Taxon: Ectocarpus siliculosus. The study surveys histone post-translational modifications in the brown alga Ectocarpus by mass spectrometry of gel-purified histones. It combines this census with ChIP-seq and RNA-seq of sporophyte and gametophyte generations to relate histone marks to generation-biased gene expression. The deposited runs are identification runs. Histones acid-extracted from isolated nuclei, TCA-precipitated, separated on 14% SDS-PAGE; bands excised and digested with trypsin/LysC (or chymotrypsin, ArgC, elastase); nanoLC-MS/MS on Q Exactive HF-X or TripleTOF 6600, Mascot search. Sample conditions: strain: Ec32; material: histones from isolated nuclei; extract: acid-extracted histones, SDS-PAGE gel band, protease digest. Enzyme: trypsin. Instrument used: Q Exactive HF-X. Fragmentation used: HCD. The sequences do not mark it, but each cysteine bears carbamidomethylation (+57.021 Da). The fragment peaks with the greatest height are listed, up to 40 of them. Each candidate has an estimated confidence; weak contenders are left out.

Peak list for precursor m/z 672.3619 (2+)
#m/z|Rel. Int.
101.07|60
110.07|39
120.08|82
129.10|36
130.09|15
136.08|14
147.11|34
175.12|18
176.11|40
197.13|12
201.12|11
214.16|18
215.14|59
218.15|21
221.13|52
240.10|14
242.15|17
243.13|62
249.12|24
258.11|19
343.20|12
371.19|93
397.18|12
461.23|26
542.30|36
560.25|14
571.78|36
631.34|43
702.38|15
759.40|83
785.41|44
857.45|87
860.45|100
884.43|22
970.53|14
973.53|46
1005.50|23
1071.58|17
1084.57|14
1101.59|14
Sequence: LEQLTGAGINEAK 99%
Molecular formula: C57H98N16O21
Monoisotopic mass: 1342.7092 Da
Matched intensity: 61%
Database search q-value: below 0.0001
Source protein: Tyrosine--tRNA ligase (Esi_0053_0006, D8LPN5)
Location: 392-404
Taxon: Ectocarpus siliculosus
Order not fixed by the main ion series: L1-E2, G8-I9, N10-E11
Explained peaks:
101.07,Q immonium
129.10,y1-H2O+
130.09,y1-NH3+
147.11,y1+
201.12,y2-NH3+
214.16,int. QL-CO
215.14,a2+
218.15,y2+
240.10,int. EQ-H2O
242.15,int. QL
243.13,b2+
258.11,int. EQ
343.20,a3+
371.19,b3+
461.23,y4+
542.30,y11-H2O++
631.34,y6+
702.38,y7+
759.40,y8+
860.45,y9+
973.53,y10+
1084.57,y11-NH3+
1101.59,y11+